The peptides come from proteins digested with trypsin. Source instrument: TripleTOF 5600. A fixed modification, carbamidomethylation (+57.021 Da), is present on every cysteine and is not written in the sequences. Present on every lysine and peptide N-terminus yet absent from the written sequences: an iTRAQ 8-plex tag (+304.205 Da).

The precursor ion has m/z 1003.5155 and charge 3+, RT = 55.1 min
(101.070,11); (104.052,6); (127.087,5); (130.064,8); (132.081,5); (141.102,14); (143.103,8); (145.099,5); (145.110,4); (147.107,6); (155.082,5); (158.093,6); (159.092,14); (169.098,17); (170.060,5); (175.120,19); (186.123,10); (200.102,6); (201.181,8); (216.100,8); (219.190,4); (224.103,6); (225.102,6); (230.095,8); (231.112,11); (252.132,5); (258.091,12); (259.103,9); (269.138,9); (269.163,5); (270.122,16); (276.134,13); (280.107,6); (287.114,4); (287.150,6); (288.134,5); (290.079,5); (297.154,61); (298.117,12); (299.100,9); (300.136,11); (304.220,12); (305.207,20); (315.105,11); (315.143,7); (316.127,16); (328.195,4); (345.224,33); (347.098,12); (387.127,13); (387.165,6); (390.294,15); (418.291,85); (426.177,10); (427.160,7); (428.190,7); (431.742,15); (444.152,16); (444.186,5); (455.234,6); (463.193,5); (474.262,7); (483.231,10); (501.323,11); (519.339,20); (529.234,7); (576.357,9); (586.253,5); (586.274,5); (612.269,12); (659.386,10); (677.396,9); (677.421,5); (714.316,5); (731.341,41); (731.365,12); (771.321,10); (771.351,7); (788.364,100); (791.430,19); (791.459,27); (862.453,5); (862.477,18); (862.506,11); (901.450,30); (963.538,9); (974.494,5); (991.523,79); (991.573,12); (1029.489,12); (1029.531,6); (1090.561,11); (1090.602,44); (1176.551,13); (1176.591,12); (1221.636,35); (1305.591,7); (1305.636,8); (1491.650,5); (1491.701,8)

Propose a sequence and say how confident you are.
1. ITGTNAEVMPAQWEFQIGPCEGIR (very strong, 99%)

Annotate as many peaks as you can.
788.364 y7; 418.291 b1; 991.523 b7; 297.154 internal PAQ; 1090.602 b8; 731.341 y6; 1221.636 b9; 345.224 y3; 901.450 y8; 791.459 b5; 519.339 b2; 175.120 y1; 169.098 internal PA; 316.127 internal WE; 444.152 internal GPCE; 159.092 immonium W; 141.102 internal PA-CO; 276.134 internal FQ; 1176.591 y10; 258.091 internal PC; 347.098 internal CEG; 298.117 internal WE-H2O; 862.506 b6; 101.070 immonium Q; 300.136 internal MPA; 426.177 internal QWE-H2O; 483.231 internal PAQW; 576.357 b3; 963.538 a7; 1305.636 y11; 230.095 internal PC-CO; 1491.701 y12; 474.262 y4; 771.351 y7-NH3; 315.143 internal QW; 104.052 immonium M; 1029.531 y9; 200.102 internal AQ; 287.150 internal QW-CO; 158.093 y1-NH3; 444.186 internal QWE; 677.421 b4; 127.087 internal GP-CO; 288.134 internal WE-CO; 463.193 internal WEF; 714.316 y6-NH3; 155.082 internal GP; 290.079 internal CE; 974.494 b7-NH3; 328.195 y3-NH3

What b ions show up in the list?
b1, b2, b3, b4, b5, b6, b7, b8 and b9.

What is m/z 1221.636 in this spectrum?
The peak at m/z 1221.636 comes from b9, that is, the first 9 residues (ITGTNAEVM), charge 1+.

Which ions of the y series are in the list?
y1, y3, y4, y6, y7, y8, y9, y10, y11 and y12.

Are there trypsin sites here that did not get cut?
No missed sites.